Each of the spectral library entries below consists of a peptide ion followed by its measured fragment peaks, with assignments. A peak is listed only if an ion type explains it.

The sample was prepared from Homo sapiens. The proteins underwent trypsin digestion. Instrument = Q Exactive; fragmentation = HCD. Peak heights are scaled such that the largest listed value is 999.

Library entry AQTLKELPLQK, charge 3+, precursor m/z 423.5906
101.071 : 194 Q immonium; 102.055 : 74 E immonium;
129.102 : 946 y1-H2O; 130.086 : 198 y1-NH3;
147.113 : 274 y1; 183.076 : 307 b2-NH3;
200.103 : 338 b2; 243.158 : 283 y4 2+;
257.161 : 196 y2-H2O; 258.145 : 376 y2-NH3;
275.171 : 254 y2; 301.151 : 91 b3;
339.202 : 251 internal PLQ; 371.227 : 80 y3-NH3;
388.255 : 165 y3; 428.269 : 178 y7 2+;
472.276 : 118 internal TLKE; 485.308 : 999 y4;
535.334 : 72 y9 2+; 590.851 : 150 y10-NH3 2+;
598.391 : 178 y5; 653.361 : 85 b6-H2O;
671.371 : 244 b6; 709.425 : 77 y6-H2O;
727.433 : 253 y6; 855.527 : 226 y7
Certainty: very strong

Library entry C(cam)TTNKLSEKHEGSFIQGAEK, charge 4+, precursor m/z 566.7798
101.071 : 232 Q immonium; 102.055 : 188 E immonium;
110.071 : 213 H immonium; 120.081 : 447 F immonium;
129.066 : 88 internal GA; 129.102 : 999 y1-H2O;
130.086 : 259 y1-NH3; 133.043 : 244 a1;
147.113 : 423 y1; 234.090 : 244 a2;
257.634 : 87 y5-H2O 2+; 258.145 : 213 y2-H2O;
262.085 : 164 b2; 276.155 : 226 y2;
347.191 : 138 y3; 386.166 : 109 internal QGAE;
404.213 : 839 y4; 514.262 : 271 y5-H2O;
515.244 : 794 y5-NH3; 532.271 : 639 y5;
591.292 : 123 b10-H2O 2+; 601.793 : 143 y11 2+;
645.356 : 306 y6; 665.839 : 93 y12 2+;
718.353 : 85 b6; 727.838 : 148 b13-H2O 2+;
728.333 : 151 b13-NH3 2+; 730.360 : 92 y13 2+;
736.840 : 190 b13 2+; 773.877 : 241 y14 2+;
787.375 : 129 b7-H2O; 801.369 : 242 b14-H2O 2+;
801.868 : 366 b14-NH3 2+; 810.376 : 577 b14 2+;
830.423 : 104 y15 2+; 866.917 : 136 b15 2+;
934.428 : 86 b8; 936.475 : 147 y9;
1065.518 : 112 y10
Certainty: very strong

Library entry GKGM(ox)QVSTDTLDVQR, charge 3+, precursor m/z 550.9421
101.071 : 48 Q immonium; 171.076 : 81 internal ST-H2O;
175.119 : 167 y1; 186.124 : 92 b2;
187.107 : 50 internal VS; 187.144 : 111 internal TL-CO;
189.087 : 86 internal ST; 215.139 : 36 internal TL;
217.082 : 106 internal TD; 286.151 : 57 y2-NH3;
303.177 : 102 y2; 333.122 : 59 internal GM(ox)Q;
352.673 : 36 b7 2+; 390.181 : 36 b4;
402.245 : 414 y3; 432.191 : 50 internal GM(ox)QV;
501.211 : 61 b5-NH3; 517.272 : 999 y4;
518.238 : 105 b5; 553.308 : 60 b6-CH4SO;
617.306 : 195 b6; 630.356 : 422 y5;
640.339 : 42 b7-CH4SO; 704.335 : 69 b7;
731.403 : 346 y6; 805.385 : 39 b8;
828.419 : 90 y7-H2O; 846.430 : 259 y7;
920.412 : 83 b9; 929.468 : 74 y8-H2O;
947.476 : 167 y8; 1003.449 : 71 b10-H2O;
1016.501 : 58 y9-H2O; 1021.463 : 74 b10;
1034.508 : 131 y9
Certainty: very strong

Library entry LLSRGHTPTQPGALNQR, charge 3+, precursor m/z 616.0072
101.071 : 102 Q immonium; 110.071 : 283 H immonium;
155.081 : 57 internal PG; 171.112 : 45 internal TP-CO;
175.119 : 196 y1; 181.097 : 47 internal TP-H2O;
198.124 : 54 internal QP-CO; 199.108 : 63 internal TP;
199.180 : 58 a2; 201.123 : 50 internal LS;
226.118 : 96 internal QP; 309.156 : 67 internal PTQ-H2O;
327.166 : 57 internal PTQ; 378.211 : 180 y7 2+;
383.221 : 72 b7 2+; 417.218 : 44 y3;
473.266 : 123 b9-H2O 2+; 482.276 : 65 b9 2+;
530.303 : 47 y4; 537.296 : 105 b10-H2O 2+;
546.301 : 72 b10 2+; 610.331 : 46 precursor-NH3 3+;
658.362 : 183 y6; 664.389 : 115 b6;
737.442 : 46 a7; 738.386 : 47 y7-NH3;
747.427 : 53 b7-H2O; 755.414 : 999 y7;
765.434 : 162 b7; 866.450 : 75 y8-NH3;
883.471 : 76 y8; 945.528 : 47 b9-H2O;
984.525 : 60 y9; 1081.573 : 64 y10;
1091.598 : 84 b10
Certainty: very strong

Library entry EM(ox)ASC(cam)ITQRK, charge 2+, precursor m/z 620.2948
101.071 : 31 Q immonium; 102.055 : 49 a1;
129.102 : 311 y1-H2O; 130.086 : 86 y1-NH3;
147.113 : 111 y1; 213.087 : 255 b2-CH4SO;
259.074 : 551 b2-H2O; 277.085 : 308 b2;
284.124 : 47 b3-CH4SO; 303.213 : 149 y2;
330.112 : 234 b3-H2O; 348.122 : 107 b3;
403.221 : 88 y6 2+; 417.143 : 96 b4-H2O;
431.272 : 124 y3; 446.736 : 200 y7 2+;
482.255 : 297 y8 2+; 515.293 : 50 y4-NH3;
523.773 : 129 y9-CH4SO 2+; 532.319 : 613 y4;
555.773 : 136 y9 2+; 588.294 : 704 precursor-CH4SO 2+;
611.287 : 543 precursor-H2O 2+; 645.403 : 447 y5;
788.406 : 35 y6-NH3; 805.433 : 557 y6;
875.442 : 31 y7-NH3; 892.466 : 637 y7;
946.477 : 87 y8-NH3; 963.503 : 999 y8;
1029.478 : 35 b9-CH4SO
Certainty: very strong

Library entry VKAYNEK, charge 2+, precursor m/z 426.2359
129.102 : 999 y1-H2O; 130.086 : 62 y1-NH3;
147.113 : 104 y1; 228.171 : 21 b2;
276.154 : 24 y2; 299.207 : 21 b3;
349.151 : 18 internal AYN; 368.187 : 79 y6-NH3 2+;
373.172 : 18 y3-NH3; 376.701 : 131 y6 2+;
390.197 : 30 y3; 553.262 : 79 y4;
607.270 : 17 y5-NH3; 624.298 : 430 y5;
752.396 : 126 y6
Certainty: very strong